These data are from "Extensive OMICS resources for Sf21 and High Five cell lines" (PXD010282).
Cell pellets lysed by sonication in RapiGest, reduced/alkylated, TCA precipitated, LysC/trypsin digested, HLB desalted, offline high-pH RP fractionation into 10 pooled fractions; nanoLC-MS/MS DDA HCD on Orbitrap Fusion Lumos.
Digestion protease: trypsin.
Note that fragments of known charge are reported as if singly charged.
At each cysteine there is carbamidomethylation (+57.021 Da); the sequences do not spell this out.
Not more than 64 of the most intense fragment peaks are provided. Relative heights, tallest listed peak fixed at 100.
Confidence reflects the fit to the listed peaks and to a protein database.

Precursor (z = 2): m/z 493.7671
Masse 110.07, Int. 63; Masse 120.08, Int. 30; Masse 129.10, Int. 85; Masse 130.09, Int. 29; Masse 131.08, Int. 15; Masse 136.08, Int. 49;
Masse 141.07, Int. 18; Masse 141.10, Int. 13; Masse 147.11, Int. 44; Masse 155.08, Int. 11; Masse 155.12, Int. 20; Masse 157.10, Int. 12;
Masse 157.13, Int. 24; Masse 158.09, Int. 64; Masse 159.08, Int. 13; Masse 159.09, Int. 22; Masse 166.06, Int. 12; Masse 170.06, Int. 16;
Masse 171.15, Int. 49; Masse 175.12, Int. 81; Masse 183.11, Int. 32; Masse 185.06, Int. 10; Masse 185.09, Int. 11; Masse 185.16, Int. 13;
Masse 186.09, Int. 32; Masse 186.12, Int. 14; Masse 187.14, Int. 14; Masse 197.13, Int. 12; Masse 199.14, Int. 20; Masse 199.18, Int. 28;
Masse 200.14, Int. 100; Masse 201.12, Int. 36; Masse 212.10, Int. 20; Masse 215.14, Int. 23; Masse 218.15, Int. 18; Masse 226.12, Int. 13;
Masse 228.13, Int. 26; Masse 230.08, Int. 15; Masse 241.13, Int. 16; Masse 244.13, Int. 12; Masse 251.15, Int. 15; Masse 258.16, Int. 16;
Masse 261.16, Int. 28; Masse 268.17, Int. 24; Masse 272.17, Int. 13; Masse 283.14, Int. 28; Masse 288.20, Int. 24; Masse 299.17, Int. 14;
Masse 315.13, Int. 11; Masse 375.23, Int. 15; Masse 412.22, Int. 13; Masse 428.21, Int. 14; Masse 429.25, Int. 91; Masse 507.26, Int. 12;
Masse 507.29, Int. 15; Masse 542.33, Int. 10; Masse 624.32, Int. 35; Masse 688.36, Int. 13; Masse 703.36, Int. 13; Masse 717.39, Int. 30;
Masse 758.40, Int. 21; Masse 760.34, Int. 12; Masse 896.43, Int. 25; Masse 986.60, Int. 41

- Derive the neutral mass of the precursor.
  Mass (neutral) 985.520 Da, computed as (m/z − 1.00728) × 2.

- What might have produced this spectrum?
  NAIENAINK
Confidence: almost certain

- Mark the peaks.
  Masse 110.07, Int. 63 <?>; Masse 120.08, Int. 30 <?>; Masse 129.10, Int. 85 <y1-H2O>; Masse 130.09, Int. 29 <y1-NH3>; Masse 131.08, Int. 15 <?>; Masse 136.08, Int. 49 <?>;
Masse 141.07, Int. 18 <?>; Masse 141.10, Int. 13 <?>; Masse 147.11, Int. 44 <y1>; Masse 155.08, Int. 11 <?>; Masse 155.12, Int. 20 <?>; Masse 157.10, Int. 12 <?>;
Masse 157.13, Int. 24 <?>; Masse 158.09, Int. 64 <a2>; Masse 159.08, Int. 13 <?>; Masse 159.09, Int. 22 <?>; Masse 166.06, Int. 12 <?>; Masse 170.06, Int. 16 <?>;
Masse 171.15, Int. 49 <?>; Masse 175.12, Int. 81 <?>; Masse 183.11, Int. 32 <?>; Masse 185.06, Int. 10 <?>; Masse 185.09, Int. 11 <?>; Masse 185.16, Int. 13 <?>;
Masse 186.09, Int. 32 <b2>; Masse 186.12, Int. 14 <?>; Masse 187.14, Int. 14 <?>; Masse 197.13, Int. 12 <?>; Masse 199.14, Int. 20 <?>; Masse 199.18, Int. 28 <?>;
Masse 200.14, Int. 100 <?>; Masse 201.12, Int. 36 <?>; Masse 212.10, Int. 20 <?>; Masse 215.14, Int. 23 <?>; Masse 218.15, Int. 18 <?>; Masse 226.12, Int. 13 <?>;
Masse 228.13, Int. 26 <?>; Masse 230.08, Int. 15 <?>; Masse 241.13, Int. 16 <?>; Masse 244.13, Int. 12 <y2-NH3>; Masse 251.15, Int. 15 <?>; Masse 258.16, Int. 16 <?>;
Masse 261.16, Int. 28 <y2>; Masse 268.17, Int. 24 <?>; Masse 272.17, Int. 13 <?>; Masse 283.14, Int. 28 <?>; Masse 288.20, Int. 24 <?>; Masse 299.17, Int. 14 <b3>;
Masse 315.13, Int. 11 <?>; Masse 375.23, Int. 15 <?>; Masse 412.22, Int. 13 <?>; Masse 428.21, Int. 14 <b4>; Masse 429.25, Int. 91 <?>; Masse 507.26, Int. 12 <?>;
Masse 507.29, Int. 15 <?>; Masse 542.33, Int. 10 <?>; Masse 624.32, Int. 35 <?>; Masse 688.36, Int. 13 <y6>; Masse 703.36, Int. 13 <?>; Masse 717.39, Int. 30 <?>;
Masse 758.40, Int. 21 <?>; Masse 760.34, Int. 12 <?>; Masse 896.43, Int. 25 <?>; Masse 986.60, Int. 41 <?>